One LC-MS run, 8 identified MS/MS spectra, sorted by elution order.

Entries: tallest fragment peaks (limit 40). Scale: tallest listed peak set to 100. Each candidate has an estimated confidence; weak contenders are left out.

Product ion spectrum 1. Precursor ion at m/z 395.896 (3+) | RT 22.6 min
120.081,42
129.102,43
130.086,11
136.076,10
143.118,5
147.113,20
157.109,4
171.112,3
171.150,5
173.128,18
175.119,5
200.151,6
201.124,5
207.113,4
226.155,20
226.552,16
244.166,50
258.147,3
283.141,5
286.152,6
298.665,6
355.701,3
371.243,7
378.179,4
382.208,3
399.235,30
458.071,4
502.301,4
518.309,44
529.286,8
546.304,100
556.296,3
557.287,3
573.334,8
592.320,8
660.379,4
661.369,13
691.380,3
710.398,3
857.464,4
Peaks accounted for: 147.113 is y1, 502.301 is y4, 573.334 is y5, 710.398 is y6, 355.701 is y6++, 857.464 is y7, 529.286 is y9++, 399.235 is b7++, 129.102 is y1-H2O, 130.086 is y1-NH3, 258.147 is y2-NH3, 298.665 is b5-NH3++, 120.081 is Imm-F
ID: KSIFHALNQK
Match probability: 0.99
Monoisotopic mass: 1184.6666 Da | Explained intensity: 34% | From protein: Probable butyrate kinase (buk, A0ABX5QPX2) | Position in protein: 149-158 | Neutral mass: 1184.666 Da

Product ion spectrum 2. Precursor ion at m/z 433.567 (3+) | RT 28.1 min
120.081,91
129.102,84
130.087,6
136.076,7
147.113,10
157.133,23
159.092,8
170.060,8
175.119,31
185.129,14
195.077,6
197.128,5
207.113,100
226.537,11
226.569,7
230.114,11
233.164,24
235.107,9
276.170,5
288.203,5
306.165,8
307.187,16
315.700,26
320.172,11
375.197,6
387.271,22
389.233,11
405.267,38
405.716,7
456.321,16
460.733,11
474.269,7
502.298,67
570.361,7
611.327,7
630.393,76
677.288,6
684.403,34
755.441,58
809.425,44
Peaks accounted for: 175.119 is y1, 375.197 is y3, 474.269 is y4, 611.327 is y5, 306.165 is y5++, 809.425 is y7, 460.733 is y8-NH3++, 233.164 is a2, 120.081 is Imm-F
ID: FLTQPTHVAER
Match probability: 0.99
Monoisotopic mass: 1297.6779 Da | Explained intensity: 24% | From protein: ATP synthase subunit beta (atpD, A0ABX5QTU6) | Position in protein: 406-416 | Neutral mass: 1297.679 Da

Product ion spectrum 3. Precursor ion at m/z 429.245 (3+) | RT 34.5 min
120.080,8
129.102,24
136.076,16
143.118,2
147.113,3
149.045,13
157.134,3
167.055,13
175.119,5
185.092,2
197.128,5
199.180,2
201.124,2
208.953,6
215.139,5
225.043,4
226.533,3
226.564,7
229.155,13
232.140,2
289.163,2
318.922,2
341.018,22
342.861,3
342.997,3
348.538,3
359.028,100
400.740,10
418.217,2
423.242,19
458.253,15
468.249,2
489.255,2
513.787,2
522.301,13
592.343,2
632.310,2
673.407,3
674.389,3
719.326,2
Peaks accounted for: 175.119 is y1, 289.163 is y2, 400.740 is y6++, 458.253 is y7++, 522.301 is y8++, 348.538 is y8+++, 513.787 is y8-NH3++, 468.249 is b4-H2O, 215.139 is a2, 423.242 is parent-H2O+++
ID: ELKDILRENR
Match probability: 0.99
Monoisotopic mass: 1284.7150 Da | Explained intensity: 22% | From protein: Ribonuclease R (rnr, A0AAE5XC99) | Position in protein: 393-402 | Neutral mass: 1284.713 Da

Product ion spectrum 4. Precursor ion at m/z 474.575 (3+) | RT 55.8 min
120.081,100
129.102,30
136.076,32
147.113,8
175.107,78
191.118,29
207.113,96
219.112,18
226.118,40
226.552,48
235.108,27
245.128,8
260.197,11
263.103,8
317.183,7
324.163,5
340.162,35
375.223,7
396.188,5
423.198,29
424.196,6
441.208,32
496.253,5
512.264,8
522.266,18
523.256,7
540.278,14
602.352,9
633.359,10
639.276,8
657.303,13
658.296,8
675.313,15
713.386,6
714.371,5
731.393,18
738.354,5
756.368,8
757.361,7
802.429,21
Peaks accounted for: 147.113 is y1, 633.359 is y5, 317.183 is y5++, 675.313 is b5, 129.102 is y1-H2O, 657.303 is b5-H2O, 658.296 is b5-NH3, 120.081 is Imm-F, 136.076 is Imm-Y
ID: GKYYYNPFIEK
Match probability: 0.90
Monoisotopic mass: 1420.7027 Da | Explained intensity: 26% | From protein: D-lysine 5,6-aminomutase subunit alpha (CBS1_00010, A0ABX5QUD7) | Position in protein: 505-515 | Neutral mass: 1420.703 Da

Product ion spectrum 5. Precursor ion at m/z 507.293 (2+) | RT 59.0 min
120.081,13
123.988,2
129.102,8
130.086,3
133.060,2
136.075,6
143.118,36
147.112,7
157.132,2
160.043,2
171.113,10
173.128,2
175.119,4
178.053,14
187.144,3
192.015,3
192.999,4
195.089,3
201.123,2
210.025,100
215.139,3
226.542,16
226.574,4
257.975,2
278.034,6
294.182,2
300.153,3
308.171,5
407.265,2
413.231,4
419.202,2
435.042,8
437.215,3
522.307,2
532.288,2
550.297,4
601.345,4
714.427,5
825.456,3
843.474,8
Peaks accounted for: 147.112 is y1, 294.182 is y2, 407.265 is y3, 601.345 is y5, 714.427 is y6, 843.474 is y7, 171.113 is b2, 300.153 is b3, 129.102 is y1-H2O, 130.086 is y1-NH3, 825.456 is y7-H2O, 143.118 is a2, 308.171 is int(LGH), 437.215 is int(ELGH), 120.081 is Imm-F
ID: GIELGHIFK
Match probability: 0.99
Monoisotopic mass: 1012.5706 Da | Explained intensity: 36% | From protein: Proline--tRNA ligase (proS, A0ABX5QQ04) | Position in protein: 403-411 | Neutral mass: 1012.571 Da

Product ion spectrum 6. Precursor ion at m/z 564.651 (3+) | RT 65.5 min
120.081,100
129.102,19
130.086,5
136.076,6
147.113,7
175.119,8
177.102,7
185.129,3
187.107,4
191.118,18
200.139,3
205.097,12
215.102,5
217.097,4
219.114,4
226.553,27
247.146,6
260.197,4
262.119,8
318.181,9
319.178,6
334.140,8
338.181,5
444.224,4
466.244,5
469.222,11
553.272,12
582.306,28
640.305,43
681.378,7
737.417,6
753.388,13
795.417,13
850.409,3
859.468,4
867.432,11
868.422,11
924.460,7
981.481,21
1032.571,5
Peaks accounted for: 147.113 is y1, 260.197 is y2, 1032.571 is y8, 737.417 is y12++, 219.114 is b2, 334.140 is b3, 129.102 is y1-H2O, 130.086 is y1-NH3, 191.118 is a2, 444.224 is int(KEW), 120.081 is Imm-F
ID: AFDVVKDTKEWIIK
Match probability: 0.90
Monoisotopic mass: 1690.9294 Da | Explained intensity: 37% | From protein: FecR family protein (CBS1_06385, A0ABX5QSA4) | Position in protein: 109-122 | Neutral mass: 1690.931 Da

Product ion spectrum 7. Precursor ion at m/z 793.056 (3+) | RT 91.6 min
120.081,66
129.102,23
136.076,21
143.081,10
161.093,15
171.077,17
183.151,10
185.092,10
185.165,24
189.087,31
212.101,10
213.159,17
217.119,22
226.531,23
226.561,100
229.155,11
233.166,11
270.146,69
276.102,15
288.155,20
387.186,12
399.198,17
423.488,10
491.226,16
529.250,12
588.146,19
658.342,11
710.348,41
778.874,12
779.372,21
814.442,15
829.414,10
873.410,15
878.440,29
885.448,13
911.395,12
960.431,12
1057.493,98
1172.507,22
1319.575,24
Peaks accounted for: 399.198 is y3, 710.348 is y6, 873.410 is y7, 960.431 is y8, 1057.493 is y9, 529.250 is y9++, 1172.507 is y10, 1319.575 is y11, 189.087 is b2, 288.155 is b3, 129.102 is y1-H2O, 171.077 is b2-H2O, 270.146 is b3-H2O, 161.093 is a2, 185.092 is int(PS), 185.165 is int(VL-CO), 213.159 is int(VL), 387.186 is int(LSAD), 120.081 is Imm-F, 136.076 is Imm-Y
ID: STVLSADVTALFDPSYPDVHDK
Match probability: 0.90
Monoisotopic mass: 2376.1485 Da | Explained intensity: 60% | From protein: M18 family aminopeptidase (CBS1_02125, A0ABX5QQN0) | Position in protein: 317-338 | Neutral mass: 2376.146 Da

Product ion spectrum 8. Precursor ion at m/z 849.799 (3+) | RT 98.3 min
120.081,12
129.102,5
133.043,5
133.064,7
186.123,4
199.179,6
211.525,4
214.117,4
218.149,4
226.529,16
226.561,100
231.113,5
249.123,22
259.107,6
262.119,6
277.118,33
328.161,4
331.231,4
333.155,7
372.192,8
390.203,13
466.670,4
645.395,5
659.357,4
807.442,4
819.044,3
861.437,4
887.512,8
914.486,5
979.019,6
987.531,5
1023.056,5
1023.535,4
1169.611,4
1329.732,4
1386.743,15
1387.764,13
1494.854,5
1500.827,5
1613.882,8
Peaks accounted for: 218.149 is y2, 331.231 is y3, 645.395 is y6, 887.512 is y8, 1329.732 is y12, 1386.743 is y13, 1613.882 is y15, 807.442 is y15++, 987.531 is y18++, 1023.056 is y19++, 277.118 is b2, 390.203 is b3, 129.102 is y1-H2O, 979.019 is y18-NH3++, 259.107 is b2-H2O, 372.192 is b3-H2O, 249.123 is a2, 186.123 is int(NV-CO), 214.117 is int(NV), 262.119 is int(FN), 328.161 is int(NVN), 333.155 is int(AFN), 120.081 is Imm-F
ID: EFLIAFNVNLGTNNIEIADKIAK
Match probability: 0.99
Monoisotopic mass: 2546.3744 Da | Explained intensity: 50% | From protein: glutamate formimidoyltransferase (ftcD, A0ABX5QQN5) | Position in protein: 179-201 | Neutral mass: 2546.375 Da

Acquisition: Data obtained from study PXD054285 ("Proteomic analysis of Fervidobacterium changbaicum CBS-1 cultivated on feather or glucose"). Species: Fervidobacterium changbaicum. The protein sample was treated with trypsin for digestion. Recorded on Orbitrap Exploris 480.